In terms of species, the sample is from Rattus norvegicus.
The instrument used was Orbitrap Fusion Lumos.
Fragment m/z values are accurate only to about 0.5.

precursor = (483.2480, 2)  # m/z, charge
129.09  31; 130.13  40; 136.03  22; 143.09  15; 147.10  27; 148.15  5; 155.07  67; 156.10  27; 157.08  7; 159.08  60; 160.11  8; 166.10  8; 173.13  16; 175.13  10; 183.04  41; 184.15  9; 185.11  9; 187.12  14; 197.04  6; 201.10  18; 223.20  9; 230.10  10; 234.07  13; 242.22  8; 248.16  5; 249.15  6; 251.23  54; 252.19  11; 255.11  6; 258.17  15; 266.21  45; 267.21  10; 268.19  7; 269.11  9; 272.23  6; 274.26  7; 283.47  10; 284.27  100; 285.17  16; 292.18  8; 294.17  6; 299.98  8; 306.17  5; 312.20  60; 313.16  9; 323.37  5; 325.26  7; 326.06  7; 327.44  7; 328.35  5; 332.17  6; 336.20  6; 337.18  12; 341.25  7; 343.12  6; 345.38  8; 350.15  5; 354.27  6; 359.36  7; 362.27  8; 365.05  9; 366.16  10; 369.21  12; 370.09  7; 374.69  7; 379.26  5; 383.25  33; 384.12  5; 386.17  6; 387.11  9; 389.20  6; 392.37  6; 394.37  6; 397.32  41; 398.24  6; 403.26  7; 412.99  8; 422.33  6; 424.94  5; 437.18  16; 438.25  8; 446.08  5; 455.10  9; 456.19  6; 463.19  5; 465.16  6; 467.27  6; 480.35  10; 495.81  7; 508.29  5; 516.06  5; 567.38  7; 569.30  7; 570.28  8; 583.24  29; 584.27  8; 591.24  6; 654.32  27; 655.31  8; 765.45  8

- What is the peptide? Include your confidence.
  (-nh3)-QAEAWLHK
Confidence: confident
Not ruled out: none

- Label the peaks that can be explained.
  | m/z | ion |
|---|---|
| 129.09 | y1-18 |
| 147.10 | y1 |
| 155.07 | a2 |
| 159.08 | immonium W |
| 166.10 | b2-17 |
| 183.04 | b2 |
| 266.21 | y2-18 |
| 284.27 | y2 |
| 292.18 | y4^2+ |
| 294.17 | b3-18 |
| 312.20 | b3 |
| 366.16 | b4-17 |
| 379.26 | y3-18 |
| 383.25 | b4 |
| 384.12 | b4 13C |
| 397.32 | y3 |
| 398.24 | y3 13C |
| 569.30 | b5 |
| 583.24 | y4 |
| 584.27 | y4 13C |
| 654.32 | y5 |
| 655.31 | y5 13C |
| 765.45 | y6-18 |

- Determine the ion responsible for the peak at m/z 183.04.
  mz=183.04; ion=b2; description=the first 2 residues (QA), charge 1+